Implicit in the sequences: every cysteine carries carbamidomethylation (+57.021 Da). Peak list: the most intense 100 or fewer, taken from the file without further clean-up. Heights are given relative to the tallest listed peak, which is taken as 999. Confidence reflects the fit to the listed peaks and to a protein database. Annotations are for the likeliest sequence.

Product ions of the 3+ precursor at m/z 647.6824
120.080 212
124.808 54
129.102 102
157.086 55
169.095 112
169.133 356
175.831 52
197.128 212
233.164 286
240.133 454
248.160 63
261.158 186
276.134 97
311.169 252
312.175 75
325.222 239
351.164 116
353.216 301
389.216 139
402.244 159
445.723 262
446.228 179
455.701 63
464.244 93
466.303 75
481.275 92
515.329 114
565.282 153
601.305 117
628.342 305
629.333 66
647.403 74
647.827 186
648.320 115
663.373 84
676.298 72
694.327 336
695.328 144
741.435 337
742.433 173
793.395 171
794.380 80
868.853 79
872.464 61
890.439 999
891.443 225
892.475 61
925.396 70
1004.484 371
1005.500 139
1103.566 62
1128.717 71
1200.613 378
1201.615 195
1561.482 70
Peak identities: 248.160 is y(2) +TK, 464.244 is y(4) +DT, 565.282 is y(5) +T, 694.327 is y(6) +E, 793.395 is y(7) +V, 890.439 is y(8) +P, 445.723 is y(8)(2+), 1004.484 is y(9) +N, 1103.566 is y(10) +V, 1200.613 is y(11) +P, 261.158 is b(2) +IF, 389.216 is b(3) +Q, 628.342 is b(6) +PAA, 741.435 is b(7) +L, 129.102 is y(1)-H2O, 233.164 is a(2), 169.095 is internal PA, 169.133 is internal PV-CO, 197.128 is internal PV, 240.133 is internal PAA, 276.134 is internal FQ, 311.169 is internal PVN, 353.216 is internal PAAL, 120.080 is immonium F, 312.175 is internal PVN+i, 446.228 is y(8)(2+)+i, 695.328 is y(6)+i, 742.433 is b(7)+i, 891.443 is y(8)+i, 1201.615 is y(11)+i
Matches:
  IFQPAALPVNPVETDTTK (prob. 99%)
Mods: none | Formula: C88H141N21O28 | Error: -0.1 ppm | Backbone bonds with an ion: 12 of 17 | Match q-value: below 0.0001 | From protein: DNA polymerase alpha subunit B (div-1, Q21625) | Residues: 304-321 | Residues the ladder does not order: I1-F2, P4-A6, D15-T16, T17-K18

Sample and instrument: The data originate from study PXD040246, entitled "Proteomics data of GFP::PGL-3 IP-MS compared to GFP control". The origin of the sample is Caenorhabditis elegans. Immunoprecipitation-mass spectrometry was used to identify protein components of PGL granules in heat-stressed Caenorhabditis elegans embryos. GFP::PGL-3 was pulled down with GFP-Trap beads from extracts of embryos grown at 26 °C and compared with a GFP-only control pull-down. Proteins were subjected to digestion with trypsin. The fragmentation method was HCD, and the measurements were made on Orbitrap Exploris 480.